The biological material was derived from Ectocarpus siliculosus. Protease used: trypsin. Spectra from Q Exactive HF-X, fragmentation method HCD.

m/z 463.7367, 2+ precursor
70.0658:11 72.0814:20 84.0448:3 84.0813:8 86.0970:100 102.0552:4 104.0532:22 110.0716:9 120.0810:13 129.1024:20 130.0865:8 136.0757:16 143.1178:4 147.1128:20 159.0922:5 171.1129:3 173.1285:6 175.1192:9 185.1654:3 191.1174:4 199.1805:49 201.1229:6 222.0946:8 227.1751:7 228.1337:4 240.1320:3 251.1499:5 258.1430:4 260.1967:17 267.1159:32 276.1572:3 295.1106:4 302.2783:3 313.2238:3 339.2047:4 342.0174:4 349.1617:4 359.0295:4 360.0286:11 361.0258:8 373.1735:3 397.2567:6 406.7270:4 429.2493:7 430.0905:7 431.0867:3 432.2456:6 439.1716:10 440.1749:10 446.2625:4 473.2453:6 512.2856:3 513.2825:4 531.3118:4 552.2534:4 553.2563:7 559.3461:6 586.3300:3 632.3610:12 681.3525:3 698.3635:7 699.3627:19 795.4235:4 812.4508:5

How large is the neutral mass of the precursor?
Evaluating 2 × (m/z − 1.00728) gives 925.459 Da.

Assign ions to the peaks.
Imm-V	72.0814
Imm-K-NH3	84.0813
Imm-L/I	86.0970
Imm-M	104.0532
y1-H2O	129.1024
y1-NH3	130.0865
Imm-Y	136.0757
y1	147.1128
int(TV-CO)	173.1285
int(TV)	201.1229
int(TVG-H2O)	240.1320
int(TVG)	258.1430
y2	260.1967
a2	267.1159
b2	295.1106
int(TVGD)	373.1735
y4	432.2456
y5	531.3118
b5	552.2534
y6	632.3610
y7	795.4235

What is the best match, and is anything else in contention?
MYTVGDIK
Confidence: 0.99
Also possible: n/a

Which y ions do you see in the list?
y1, y2, y4, y5, y6 and y7.